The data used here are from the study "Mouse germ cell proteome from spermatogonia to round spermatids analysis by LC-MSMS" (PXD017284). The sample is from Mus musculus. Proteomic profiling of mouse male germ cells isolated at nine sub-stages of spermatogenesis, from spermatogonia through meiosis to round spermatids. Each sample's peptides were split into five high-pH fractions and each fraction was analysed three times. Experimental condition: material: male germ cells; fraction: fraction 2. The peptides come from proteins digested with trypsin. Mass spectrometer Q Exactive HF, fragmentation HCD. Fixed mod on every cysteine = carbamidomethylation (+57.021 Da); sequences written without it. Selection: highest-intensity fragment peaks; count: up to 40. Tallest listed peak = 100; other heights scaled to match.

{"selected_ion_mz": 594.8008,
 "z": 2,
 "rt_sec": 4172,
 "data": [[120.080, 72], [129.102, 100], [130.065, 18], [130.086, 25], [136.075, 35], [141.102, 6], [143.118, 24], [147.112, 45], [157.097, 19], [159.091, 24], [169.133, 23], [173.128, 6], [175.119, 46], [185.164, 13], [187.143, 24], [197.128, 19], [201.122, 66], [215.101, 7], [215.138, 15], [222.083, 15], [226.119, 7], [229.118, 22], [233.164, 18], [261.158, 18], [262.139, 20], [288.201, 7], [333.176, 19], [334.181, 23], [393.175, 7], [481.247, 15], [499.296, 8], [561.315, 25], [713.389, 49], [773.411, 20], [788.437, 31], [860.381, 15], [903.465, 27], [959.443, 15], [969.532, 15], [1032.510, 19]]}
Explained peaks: 129.10 is a2; 157.10 is b2; 159.09 is imm. W; 175.12 is y1; 288.20 is y2; 561.32 is y4; 788.44 is y7; 903.47 is y8; 1032.51 is y9
Assignment: GVEDGGLSWLR
Chance of being right: 99%
Mods: none
Formula: C52H81N15O17
Theoretical neutral mass: 1187.5935 Da
Bonds covered: 6 of 10
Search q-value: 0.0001
Measured neutral mass: 1187.587 Da
Probable co-eluting peptide: RTGAIVDVPVGEELLGR (3+, m/z 594.33): 499.30 is b5; 713.39 is b7; 773.41 is y7; 969.53 is y9